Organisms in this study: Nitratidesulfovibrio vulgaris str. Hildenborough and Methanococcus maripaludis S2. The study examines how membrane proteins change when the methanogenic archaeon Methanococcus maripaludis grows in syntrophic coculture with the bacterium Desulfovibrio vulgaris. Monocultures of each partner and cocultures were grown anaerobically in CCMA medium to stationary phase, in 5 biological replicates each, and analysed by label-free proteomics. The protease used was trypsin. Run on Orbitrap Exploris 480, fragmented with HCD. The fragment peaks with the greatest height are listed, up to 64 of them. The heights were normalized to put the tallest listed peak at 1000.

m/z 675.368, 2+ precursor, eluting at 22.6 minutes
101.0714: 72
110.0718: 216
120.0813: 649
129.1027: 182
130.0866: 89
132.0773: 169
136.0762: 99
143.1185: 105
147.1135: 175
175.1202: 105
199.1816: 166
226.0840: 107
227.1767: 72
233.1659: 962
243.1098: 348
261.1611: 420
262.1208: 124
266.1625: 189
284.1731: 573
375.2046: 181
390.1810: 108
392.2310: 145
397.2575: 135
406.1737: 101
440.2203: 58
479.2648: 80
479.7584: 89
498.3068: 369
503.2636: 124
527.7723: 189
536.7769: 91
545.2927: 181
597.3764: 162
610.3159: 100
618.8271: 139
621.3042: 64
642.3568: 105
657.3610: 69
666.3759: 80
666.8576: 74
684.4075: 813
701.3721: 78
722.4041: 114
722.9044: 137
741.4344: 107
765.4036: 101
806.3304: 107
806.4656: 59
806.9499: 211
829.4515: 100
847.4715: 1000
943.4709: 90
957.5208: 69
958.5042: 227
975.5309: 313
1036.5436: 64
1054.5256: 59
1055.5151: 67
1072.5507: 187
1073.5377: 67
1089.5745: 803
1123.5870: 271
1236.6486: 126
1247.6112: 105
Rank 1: LFNQYSVTIHK - almost certain, 99%
Mods: none
Chemical formula: C63H96N16O17
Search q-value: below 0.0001
Protein match: Zinc resistance-associated protein (DVU_0036, Q72G25)
Order not fixed by the main ion series: none
Interpreted peaks:
y1	147.1135
y2	284.1731
y3	397.2575
y4	498.3068
y5	597.3764
y6	684.4075
y7	847.4715
y8	975.5309
y9	1089.5745
y9++	545.2927
y10	1236.6486
y10++	618.8271
b2	261.1611
b3	375.2046
b4	503.2636
y1-H2O	129.1027
y1-NH3	130.0866
y2-H2O	266.1625
y8-H2O	957.5208
y8-NH3	958.5042
y8-H2O++	479.2648
y8-NH3++	479.7584
y9-NH3	1072.5507
y9-NH3++	536.7769
y10-NH3++	610.3159
a2	233.1659
precursor-NH3++	666.8576
int. NQ	243.1098
int. FN	262.1208
int. FNQ	390.1810
int. NQY	406.1737
immonium Q	101.0714
immonium H	110.0718
immonium F	120.0813
immonium Y	136.0762